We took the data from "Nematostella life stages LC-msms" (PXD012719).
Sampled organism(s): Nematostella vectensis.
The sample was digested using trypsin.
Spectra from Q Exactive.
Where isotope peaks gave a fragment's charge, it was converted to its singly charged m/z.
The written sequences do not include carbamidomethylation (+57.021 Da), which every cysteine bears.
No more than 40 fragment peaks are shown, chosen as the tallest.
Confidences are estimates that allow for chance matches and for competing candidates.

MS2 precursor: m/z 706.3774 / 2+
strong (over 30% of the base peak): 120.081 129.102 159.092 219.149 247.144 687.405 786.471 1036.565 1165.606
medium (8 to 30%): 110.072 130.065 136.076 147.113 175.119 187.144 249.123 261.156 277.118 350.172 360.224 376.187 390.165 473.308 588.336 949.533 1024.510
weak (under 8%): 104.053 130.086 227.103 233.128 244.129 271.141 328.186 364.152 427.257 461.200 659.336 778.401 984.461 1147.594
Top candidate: VFESYVVDLVNK (very high, 99%)
Molecular formula: C66H102N14O20 | Explained intensity: 79% | Bonds covered: 10 of 11 | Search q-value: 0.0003 | Protein match: Tudor domain-containing protein (NEMVEDRAFT_v1g246510, A7SP53) | Organism: Nematostella vectensis | Order taken from the database: V1-F2
Matched peaks:
120.081 → F immonium
129.102 → y1-H2O
130.086 → y1-NH3
136.076 → Y immonium
147.113 → y1
219.149 → a2
244.129 → y2-NH3
247.144 → b2
249.123 → int. FE-CO
261.156 → y2
277.118 → int. FE
328.186 → int. VDL
350.172 → int. SYV
360.224 → y3
364.152 → int. FES
376.187 → b3
427.257 → int. VVDL
473.308 → y4
588.336 → y5
687.405 → y6
786.471 → y7
949.533 → y8
1036.565 → y9
1147.594 → y10-H2O
1165.606 → y10